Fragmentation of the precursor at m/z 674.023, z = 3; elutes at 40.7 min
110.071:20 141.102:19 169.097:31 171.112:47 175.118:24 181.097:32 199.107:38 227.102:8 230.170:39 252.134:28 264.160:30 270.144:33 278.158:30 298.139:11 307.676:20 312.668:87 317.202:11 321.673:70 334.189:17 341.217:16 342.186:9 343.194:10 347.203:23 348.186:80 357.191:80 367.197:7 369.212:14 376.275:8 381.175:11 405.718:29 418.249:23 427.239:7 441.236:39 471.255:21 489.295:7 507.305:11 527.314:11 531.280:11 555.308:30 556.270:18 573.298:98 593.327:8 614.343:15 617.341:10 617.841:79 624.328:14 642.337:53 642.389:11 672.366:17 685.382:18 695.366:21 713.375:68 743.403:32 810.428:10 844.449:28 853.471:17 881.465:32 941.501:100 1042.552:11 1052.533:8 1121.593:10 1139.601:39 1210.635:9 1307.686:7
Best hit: (tmt)-STHSAPAPTPTAVPEATR - confident, 99%
Modifications: a TMT 6/10/11-plex tag on the N-terminus
Formula: C84[13C]4H143N24[15N]O29
Theoretical neutral mass: 2019.0588 Da
Matched intensity: 85%
Cleavages seen: 15 of 17
Protein match: Double-stranded RNA-specific adenosine deaminase (Adar, Q99MU3)
Location: 321-338
Neutral mass: 2019.047 Da
Fragment assignments: 110.071 [immonium H] | 141.102 [internal AP-CO] | 169.097 [internal AP] | 171.112 [internal AV] | 175.118 [y1] | 181.097 [internal PT-H2O] | 199.107 [internal PT] | 227.102 [internal PE] | 230.170 [cleaved tag] | 252.134 [internal APT-H2O] | 270.144 [internal APT] | 278.158 [b3++] | 298.139 [internal PEA] | 312.668 [b4-H2O++] | 317.202 [b1] | 321.673 [b4++] | 347.203 [y3] | 348.186 [b5-H2O++] | 357.191 [b5++] | 367.197 [internal PAPT] | 369.212 [internal PTAV] | 405.718 [b6++] | 418.249 [b2] | 441.236 [b7++] | 471.255 [y9++] | 527.314 [a3] | 531.280 [b9-H2O++] | 555.308 [b3] | 556.270 [y5-NH3] | 573.298 [y5] | 614.343 [a4] | 624.328 [b4-H2O] | 642.337 [b4] | 672.366 [y6] | 685.382 [a5] | 695.366 [b5-H2O] | 713.375 [b5] | 743.403 [y7] | 810.428 [b6] | 844.449 [y8] | 853.471 [a7] | 881.465 [b7] | 941.501 [y9] | 1042.552 [y10] | 1121.593 [y11-H2O] | 1139.601 [y11] | 1210.635 [y12] | 1307.686 [y13]

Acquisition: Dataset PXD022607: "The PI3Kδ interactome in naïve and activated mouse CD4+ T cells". Organism(s): Mus musculus. Experimental condition: material: CD4+ T cell blasts; extract: streptavidin affinity purification; mixed: p110δ-AviTag vs control pull-down, unstimulated vs TCR-stimulated. Proteolysis: trypsin. The spectra come from Q Exactive Plus, and fragmentation was by HCD.